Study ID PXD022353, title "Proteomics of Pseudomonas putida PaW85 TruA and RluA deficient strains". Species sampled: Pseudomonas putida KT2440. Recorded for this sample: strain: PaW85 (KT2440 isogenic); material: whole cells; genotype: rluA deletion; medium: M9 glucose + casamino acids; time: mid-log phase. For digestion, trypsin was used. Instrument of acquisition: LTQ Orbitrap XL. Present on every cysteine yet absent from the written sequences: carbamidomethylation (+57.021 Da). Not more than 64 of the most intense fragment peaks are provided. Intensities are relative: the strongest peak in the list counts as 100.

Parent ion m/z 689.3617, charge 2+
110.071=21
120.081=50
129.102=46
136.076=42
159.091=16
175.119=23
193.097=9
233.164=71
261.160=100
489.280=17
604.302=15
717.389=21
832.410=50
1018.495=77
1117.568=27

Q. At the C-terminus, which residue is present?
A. Arginine (R)

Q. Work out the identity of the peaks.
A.
* 175.119 = y1
* 489.280 = y5
* 604.302 = y6
* 717.389 = y7
* 832.410 = y8
* 1018.495 = y9
* 1117.568 = y10
* 261.160 = b2
* 233.164 = a2
* 120.081 = imm(F)
* 159.091 = imm(W)

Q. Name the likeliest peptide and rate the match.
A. LFVWDLDSGAVR
Confidence: secure

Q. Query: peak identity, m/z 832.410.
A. m/z 832.410 is identified as y8, representing the last 8 residues (DLDSGAVR), charge 1+.

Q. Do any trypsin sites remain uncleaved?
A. No site was missed.

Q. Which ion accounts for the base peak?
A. It is b2 at m/z 261.160: the first 2 residues (LF), charge 1+.